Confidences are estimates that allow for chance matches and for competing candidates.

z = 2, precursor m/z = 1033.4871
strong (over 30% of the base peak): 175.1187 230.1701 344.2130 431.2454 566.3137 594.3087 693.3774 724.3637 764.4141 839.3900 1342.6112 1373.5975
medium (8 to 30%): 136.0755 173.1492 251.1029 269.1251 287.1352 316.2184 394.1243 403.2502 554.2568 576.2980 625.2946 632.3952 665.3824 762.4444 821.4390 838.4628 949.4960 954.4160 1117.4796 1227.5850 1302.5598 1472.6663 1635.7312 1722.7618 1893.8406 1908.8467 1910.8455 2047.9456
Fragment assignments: y6 724.3637; b3 594.3087; y7 839.3900; b4 693.3774; b2 431.2454; cleaved tag 230.1701; b1 344.2130; y12 1373.5975; b5 764.4141; y1 175.1187; a3 566.3137; b10 1342.6112; a2 403.2502; y11 1302.5598; y13 1472.6663; b7 949.4960; a4 665.3824; y5 625.2946; b6 821.4390; y14 1635.7312; b9 1227.5850; y9 1117.4796; Y immonium 136.0755; y4 554.2568; a1 316.2184; y2-NH3 287.1352; y8 954.4160; b3-H2O 576.2980; internal-SY 251.1029; y15 1722.7618; internal-YDD 394.1243
Peptide matches: {"[+229.1629]-NSYVAGQYDDVASYER": 0.99}
Molecular formula: C87[13C]4H133N22[15N]O32 | Backbone bonds with an ion: 13 of 15 | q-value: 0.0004 | Observed mass: 2064.960 Da | Order taken from the database: S13-E15

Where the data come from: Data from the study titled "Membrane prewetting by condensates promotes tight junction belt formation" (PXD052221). The sample was sourced from Canis lupus familiaris. Sample conditions: strain: MDCK-II. Enzyme: trypsin. For these measurements the instrument was Orbitrap Fusion Lumos.